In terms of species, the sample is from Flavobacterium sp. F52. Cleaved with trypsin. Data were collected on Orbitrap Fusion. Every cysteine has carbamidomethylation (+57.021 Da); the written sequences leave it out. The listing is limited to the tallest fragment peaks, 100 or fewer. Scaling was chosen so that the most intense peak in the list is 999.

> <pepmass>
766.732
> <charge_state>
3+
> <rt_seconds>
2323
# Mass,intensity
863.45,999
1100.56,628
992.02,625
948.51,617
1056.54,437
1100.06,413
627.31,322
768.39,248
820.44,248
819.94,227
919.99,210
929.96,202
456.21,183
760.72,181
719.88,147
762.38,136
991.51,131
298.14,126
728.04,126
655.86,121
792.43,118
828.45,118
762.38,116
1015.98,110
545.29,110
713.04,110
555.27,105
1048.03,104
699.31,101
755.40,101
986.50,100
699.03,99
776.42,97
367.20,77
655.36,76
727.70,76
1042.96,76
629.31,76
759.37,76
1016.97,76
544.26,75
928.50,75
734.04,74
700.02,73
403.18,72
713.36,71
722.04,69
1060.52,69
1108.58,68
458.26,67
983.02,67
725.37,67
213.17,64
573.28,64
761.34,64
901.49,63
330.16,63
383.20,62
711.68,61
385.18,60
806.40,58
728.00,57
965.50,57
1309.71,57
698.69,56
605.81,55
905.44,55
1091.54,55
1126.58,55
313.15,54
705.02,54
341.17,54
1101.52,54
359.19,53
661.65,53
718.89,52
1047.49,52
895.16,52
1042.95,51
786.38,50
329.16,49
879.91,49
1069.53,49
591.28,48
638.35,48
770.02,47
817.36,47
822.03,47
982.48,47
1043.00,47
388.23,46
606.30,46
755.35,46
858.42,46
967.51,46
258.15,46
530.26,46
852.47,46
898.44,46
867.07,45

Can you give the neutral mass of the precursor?
Using (m/z − 1.00728) × 3, the mass is 2297.174 Da.

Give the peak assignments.
863.45: y15^2, 1100.56: y20^2 isotope, 992.02: y18^2, 948.51: y17^2, 1056.54: y19^2, 1100.06: y20^2, 627.31: y5, 820.44: y14^2 isotope, 819.94: y14^2, 919.99: y16^2, 760.72: precursor-18^3, 719.88: y12^2, 298.14: b3-18, 655.86: y11^2 isotope, 545.29: a6, 555.27: b6-18, 1048.03: y19-17^2, 755.40: y6, 986.50: b19-17^2, 776.42: y13^2, 367.20: y3, 655.36: y11^2, 403.18: b4, 1060.52: b11, 1108.58: y9-17, 983.02: y18-18^2, 573.28: b6, 330.16: SIE internal, 385.18: b4-18, 1309.71: y11, 1091.54: y20-17^2, 530.26: y4

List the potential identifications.
VSESGISSIEAIQELKPYGYK (confident, 99%)

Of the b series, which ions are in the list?
b4, b6 and b11.

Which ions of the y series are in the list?
y3, y4, y5, y6, y11, y12, y13, y14, y15, y16, y17, y18, y19 and y20.